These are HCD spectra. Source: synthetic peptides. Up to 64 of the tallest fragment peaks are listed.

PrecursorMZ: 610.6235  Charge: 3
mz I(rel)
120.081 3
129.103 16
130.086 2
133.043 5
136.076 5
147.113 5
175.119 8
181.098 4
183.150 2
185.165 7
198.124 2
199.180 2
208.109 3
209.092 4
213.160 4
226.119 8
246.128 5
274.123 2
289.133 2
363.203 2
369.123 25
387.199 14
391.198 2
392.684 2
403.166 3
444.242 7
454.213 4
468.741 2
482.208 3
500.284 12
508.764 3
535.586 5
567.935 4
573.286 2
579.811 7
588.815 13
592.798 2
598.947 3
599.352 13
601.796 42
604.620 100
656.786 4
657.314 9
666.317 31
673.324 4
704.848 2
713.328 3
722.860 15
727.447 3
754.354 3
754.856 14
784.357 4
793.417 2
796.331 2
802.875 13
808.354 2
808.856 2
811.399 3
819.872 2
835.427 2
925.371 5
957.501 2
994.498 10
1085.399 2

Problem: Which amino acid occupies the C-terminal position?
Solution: R (arginine).

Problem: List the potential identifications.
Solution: QPC[Carbamidomethyl]LEGEEC[Carbamidomethyl]KVLPDR
Certainty: 99%

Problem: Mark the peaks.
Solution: 175.119 is y1 +R | 387.199 is y3 +PD | 500.284 is y4 +L | 599.352 is y5 +V | 727.447 is y6 +K | 444.242 is y7²⁺ +C[Carbamidomethyl] | 508.764 is y8²⁺ +E | 573.286 is y9²⁺ +E | 601.796 is y10²⁺ +G | 666.317 is y11²⁺ +E | 722.860 is y12²⁺ +L | 802.875 is y13²⁺ +C[Carbamidomethyl] | 535.586 is y13³⁺ | 567.935 is y14³⁺ +P | 226.119 is b2 +QP | 657.314 is y11-H2O²⁺ | 208.109 is b2-H2O | 209.092 is b2-NH3 | 369.123 is b3-NH3 | 482.208 is b4-NH3 | 796.331 is b7-H2O | 925.371 is b8-H2O | 1085.399 is b9-H2O | 656.786 is b11-H2O²⁺ | 713.328 is b12-H2O²⁺ | 198.124 is a2 | 604.620 is prec-H2O³⁺ | 185.165 is int. VL-CO | 213.160 is int. VL | 246.128 is int. C[Carbamidomethyl]L-CO | 274.123 is int. C[Carbamidomethyl]L | 289.133 is int. C[Carbamidomethyl]K | 403.166 is int. C[Carbamidomethyl]LE | 133.043 is imm(C(cam))